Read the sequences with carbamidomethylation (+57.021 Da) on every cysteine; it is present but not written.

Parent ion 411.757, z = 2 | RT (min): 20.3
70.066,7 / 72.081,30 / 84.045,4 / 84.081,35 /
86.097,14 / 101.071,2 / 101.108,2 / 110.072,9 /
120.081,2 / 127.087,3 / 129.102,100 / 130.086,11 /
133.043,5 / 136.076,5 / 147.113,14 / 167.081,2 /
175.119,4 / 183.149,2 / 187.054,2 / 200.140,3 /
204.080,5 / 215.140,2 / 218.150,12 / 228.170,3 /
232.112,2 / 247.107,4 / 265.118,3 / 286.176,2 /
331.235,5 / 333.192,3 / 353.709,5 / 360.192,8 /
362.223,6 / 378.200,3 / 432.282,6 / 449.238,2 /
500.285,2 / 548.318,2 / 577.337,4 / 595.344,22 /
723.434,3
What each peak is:
| m/z | ion |
|---|---|
| 129.102 | y1-H2O |
| 84.081 | immonium K-NH3 |
| 72.081 | immonium V |
| 595.344 | y5 |
| 147.113 | y1 |
| 86.097 | immonium L/I |
| 218.150 | y2 |
| 130.086 | y1-NH3 |
| 360.192 | internal YTL-H2O |
| 432.282 | y4 |
| 362.223 | y6 2+ |
| 331.235 | y3 |
| 353.709 | y6-NH3 2+ |
| 136.076 | immonium Y |
| 577.337 | y5-H2O |
| 723.434 | y6 |
| 228.170 | b2 |
| 378.200 | internal YTL |
| 200.140 | y2-H2O |
| 449.238 | internal YTLA |
| 286.176 | internal TLA |
| 101.108 | immonium K |
Leading candidate: VKYTLAK (confidence 0.99)
Formula: C39H67N9O10
Monoisotopic mass: 821.5011 Da
Cleavages seen: 6 of 6
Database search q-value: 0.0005
Measured neutral mass: 821.499 Da
Order not fixed by the main ion series: none

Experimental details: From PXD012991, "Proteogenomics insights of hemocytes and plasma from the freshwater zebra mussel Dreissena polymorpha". Source species: Dreissena polymorpha. Digested with trypsin. Recorded on Q Exactive.